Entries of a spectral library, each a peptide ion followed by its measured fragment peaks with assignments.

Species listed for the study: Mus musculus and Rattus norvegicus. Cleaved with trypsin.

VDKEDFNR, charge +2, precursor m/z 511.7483
  101.0713:365
  102.0551:348 <Imm-E>
  110.0713:326
  112.0865:349 <Imm-R-NH3>
  129.1020:8022
  130.0859:461
  136.0753:438
  147.1127:911
  169.0973:851
  173.0554:409
  175.1191:1465 <y1>
  183.1122:708
  187.1072:1562 <a2>
  195.1124:312
  201.1231:317
  209.0912:804
  211.9611:487
  215.1018:974 <b2>
  217.0804:772 <int. ED-CO>
  226.1180:2473
  244.1285:1858 <int. DK>
  245.0760:613 <int. ED>
  258.1432:330 <int. KE>
  272.1346:369 <y2-NH3>
  288.0811:668
  289.1610:555 <y2>
  331.7026:479
  373.1715:731 <int. DKE>
  386.6896:316
  396.1868:2015 <y6-NH3++>
  404.7001:4897 <y6++>
  409.6919:381
  428.6748:374
  430.8433:397
  436.2287:4062 <y3>
  437.1834:452
  440.1773:450
  447.2269:353
  453.2067:1174 <y7-H2O++>
  453.7009:657 <y7-NH3++>
  454.2273:408 <b4-H2O>
  462.2129:5293 <y7++>
  472.2358:724 <b4>
  483.2741:1906
  502.7416:825 <precursor-H2O++>
  543.2878:638
  551.2558:5474 <y4>
  551.3526:322
  585.7868:359
  591.2828:307
  635.3180:744
  662.2936:893 <y5-H2O>
  662.3876:772
  663.2745:448 <y5-NH3>
  680.2975:10000 <y5>
  692.3057:304
  734.3837:326
  791.3672:310 <y6-NH3>
  808.3910:3748 <y6>
  905.3895:311
  906.4011:326
  923.4188:2764 <y7>
  933.4040:298
  949.4722:558
Assignment confidence: 0.99

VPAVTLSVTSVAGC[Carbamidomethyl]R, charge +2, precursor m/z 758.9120
  120.0802:640
  126.0547:1750
  129.1021:1148
  130.0857:621
  136.0750:574
  138.0547:3811
  141.1015:736 <int. PA-CO>
  144.0647:813
  147.1121:955
  168.0652:1224
  169.0964:3782 <int. PA>
  169.1325:1643 <a2>
  173.1279:3071 <int. VT-CO>
  175.1188:1249 <y1>
  186.0751:1251
  197.1277:2568 <b2>
  201.1232:2097 <int. VT>
  204.0859:2612
  204.1340:490
  212.4091:557
  215.1380:630 <int. TL>
  240.1693:808 <a3>
  243.1321:654
  268.1649:8662 <b3>
  307.1416:805
  314.2060:605 <int. VTL>
  339.2375:2593 <a4>
  351.2015:2374
  365.2164:492
  367.2338:1826 <b4>
  369.2115:1201 <int. PAVT>
  392.1708:609 <y3>
  450.2680:872 <b5-H2O>
  454.3016:515
  463.2063:1130 <y4>
  464.2870:1437
  468.2827:701 <b5>
  482.2987:1140 <int. PAVTL>
  519.2951:492
  562.2723:714 <y5>
  649.3060:1825 <y6>
  650.3885:483 <b7-H2O>
  700.3692:688 <y14-H2O++>
  709.3737:1309 <y14++>
  749.9148:842
  750.3483:4136 <y7>
  837.4656:843
  849.4237:2864 <y8>
  851.4689:578
  851.9589:472
  875.8099:499
  918.4445:469 <y9-H2O>
  936.4533:9448 <y9>
  1049.5369:5054 <y10>
  1072.4846:586
  1073.4915:950
  1077.0751:573
  1132.5651:605 <y11-H2O>
  1150.5848:10000 <y11>
  1203.5308:472
  1249.6498:2646 <y12>
  1316.6119:467
  1320.6893:3254 <y13>
  1417.7238:510
Assignment confidence: 0.99

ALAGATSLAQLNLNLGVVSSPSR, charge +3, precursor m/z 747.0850
  101.0710:912 <Imm-Q>
  120.0804:1434
  129.1022:1396
  136.0752:5137
  157.1332:3218 <a2>
  175.1186:1731 <y1>
  185.1278:3472 <b2>
  199.1799:2563
  200.1024:1005 <int. AQ>
  200.1384:790 <int. LN-CO>
  211.0086:2805
  211.1435:779
  227.1745:1660
  228.1334:2507 <int. LN>
  242.1482:552 <int. QL>
  256.1643:644 <b3>
  270.1433:561
  271.1385:609
  283.1415:1243
  313.1841:1021 <b4>
  342.1759:1376 <y3-NH3>
  356.2278:642 <a5>
  359.2042:1302 <y3>
  384.2227:1220 <b5>
  446.2339:2273 <y4>
  455.2595:550 <int. LNLN>
  467.2576:517 <b6-H2O>
  481.3086:503
  483.2509:504
  485.2724:605 <b6>
  498.3377:2366
  533.2659:5127 <y5>
  554.2912:711 <b7-H2O>
  572.3002:698 <b7>
  612.3802:2159
  632.3336:6934 <y6>
  664.8427:584
  665.3424:1002
  667.3774:1060 <b8-H2O>
  685.3857:597 <b8>
  731.4020:2098 <y7>
  738.4023:732 <b9-H2O>
  756.4191:745 <b9>
  759.4483:4341
  767.4351:439
  788.4225:10000 <y8>
  797.4688:836
  843.4199:656
  870.4682:726
  884.4918:1060
  901.5080:2578 <y9>
  922.5113:7661
  997.5611:888 <b11>
  998.5267:721 <y10-NH3>
  1015.5507:3135 <y10>
  1021.5801:597
  1078.5997:2568
  1111.6022:677 <b12>
  1128.6458:864 <y11>
  1206.6595:1821
  1218.6115:448
  1225.6587:729 <y12-NH3>
  1242.6722:1191 <y12>
  1355.7554:495 <y13>
Assignment confidence: 0.99

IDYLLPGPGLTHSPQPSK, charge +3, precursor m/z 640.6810
  101.0710:295 <Imm-Q>
  110.0712:444 <Imm-H>
  120.0805:641
  129.1020:783 <y1-H2O>
  130.0855:321 <y1-NH3>
  136.0753:5239 <Imm-Y>
  147.1125:778 <y1>
  155.0806:788 <int. PG>
  159.0911:321
  173.1277:389
  175.1182:368
  183.1119:562
  185.0917:364 <int. SP>
  199.1797:617 <int. LL-CO>
  201.1231:1237 <a2>
  227.1765:638 <int. LL>
  229.1178:2313 <b2>
  232.1380:294
  234.1448:637 <y2>
  249.1593:1465 <int. YL-CO>
  251.1018:574 <int. DY-CO>
  277.1535:1635 <int. YL>
  279.0973:1594 <int. DY>
  297.1859:325
  309.1550:356 <int. PGPG>
  313.1862:461 <y3-H2O>
  331.1965:3757 <y3>
  342.2011:434
  390.2369:291 <int. YLL>
  392.1804:5854 <b3>
  394.2421:643
  422.2370:561 <int. PGPGL>
  459.2573:565 <y4>
  460.2450:393
  477.2688:834 <a4>
  486.7483:311
  505.2651:2032 <b4>
  528.2745:405
  556.3081:1066 <y5>
  565.7965:370 <y11-H2O++>
  574.8045:2812 <y11++>
  594.3107:293 <y12-H2O++>
  594.8135:320 <y12-H2O++ isotope>
  603.3146:1805 <y12++>
  613.3628:822
  642.8392:1252 <y13-H2O++>
  643.3390:1702 <y6>
  648.4147:535
  651.8417:10000 <y13++>
  660.3462:524
  708.3847:1932 <y14++>
  709.3764:306
  747.3697:586
  760.9757:751
  780.4026:647 <y7>
  818.4116:309
  875.4340:326
  881.4443:1102 <y8>
  972.4850:1567
  973.5037:732
  1051.5271:465
  1148.6018:440 <y11>
  1205.6300:681 <y12>
  1302.6819:1417 <y13>
Assignment confidence: 0.99

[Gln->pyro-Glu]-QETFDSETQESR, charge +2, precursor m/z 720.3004
  120.0807:10000 <Imm-F>
  129.1012:370
  136.0754:341
  158.0917:686 <y1-NH3>
  175.1185:5802 <y1>
  187.1433:491
  203.1180:366
  210.0248:443
  211.6410:764
  215.1382:414
  221.1279:2555 <int. TF-CO>
  235.1087:466 <int. FD-CO>
  241.0808:516 <b2>
  249.1228:1117 <int. TF>
  253.1285:666
  262.1498:3075 <y2>
  263.1020:928 <int. FD>
  271.1751:1631
  288.2026:552
  296.1248:305
  314.1332:637 <a3>
  324.1173:1023 <b3-H2O>
  332.1227:491 <int. FDS-H2O>
  342.1278:3671 <b3>
  350.1326:367 <int. FDS>
  364.1494:2321 <int. TFD>
  372.2250:587
  391.1921:2271 <y3>
  405.1745:529
  409.6854:458 <y7-H2O++>
  415.1592:2462
  433.1700:3159
  443.1923:2404
  461.1999:935 <a4>
  468.2812:310
  471.1865:909 <b4-H2O>
  489.1955:876 <b4>
  500.2491:707
  502.2225:438 <y4-NH3>
  518.2597:458
  519.2504:1692 <y4>
  528.2449:1237
  540.7297:356 <y9-H2O++>
  546.2520:450
  586.2107:395 <b5-H2O>
  604.2257:663 <b5>
  620.2990:5506 <y5>
  624.8657:345
  637.1548:355
  669.2745:355
  676.3367:1996
  678.3425:475
  691.2565:519 <b6>
  702.3580:1275
  731.3175:344
  737.5327:309
  747.3399:834
  749.3383:3044 <y6>
  818.3597:780 <y7-H2O>
  836.3715:7548 <y7>
  915.3711:332
  933.3801:1697 <y8-H2O>
  951.3979:9215 <y8>
  1098.4684:873 <y9>
Assignment confidence: 0.99

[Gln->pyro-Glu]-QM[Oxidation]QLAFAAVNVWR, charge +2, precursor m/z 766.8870
  101.0715:1168 <Imm-Q>
  102.0552:659
  110.0714:1219
  120.0808:1938 <Imm-F>
  129.1018:1089
  130.0854:366
  136.0753:1086
  147.1124:745
  157.1329:431
  159.0913:854 <Imm-W>
  169.0966:586
  169.1331:400
  173.1283:317
  175.1190:2269 <y1>
  183.1487:569
  185.1643:435
  187.1075:546
  195.0753:544 <b2-CH4SO>
  197.1274:549
  201.1229:539
  211.1450:356
  213.0868:351
  213.1579:419
  214.1553:489 <int. QL-CO>
  215.1384:411
  240.1320:298
  242.1490:710 <int. QL>
  243.1343:518
  259.0737:2439 <b2>
  268.1655:431
  276.0998:961 <int. M[Oxidation]Q>
  276.1565:327
  297.2906:359
  323.1354:346 <b3-CH4SO>
  344.1697:470 <y2-NH3>
  359.1365:587 <a3>
  361.1974:1366 <y2>
  375.2229:702
  387.1320:10000 <b3>
  399.9009:304
  460.2641:504 <y3>
  472.2216:1533 <a4>
  480.2196:312
  483.1924:343 <b4-NH3>
  488.3040:408
  500.2144:4958 <b4>
  571.2510:3354 <b5>
  574.3071:2189 <y4>
  576.2827:301
  666.4227:496
  673.3782:1824 <y5>
  688.0658:314
  718.3208:588 <b6>
  744.4151:3315 <y6>
  789.3549:600 <b7>
  815.4509:4978 <y7>
  826.5118:490
  827.5048:427
  861.1039:292
  962.5183:8564 <y8>
  1033.5543:5967 <y9>
  1146.6356:684 <y10>
  1201.6697:381
  1279.5922:335
Assignment confidence: 0.99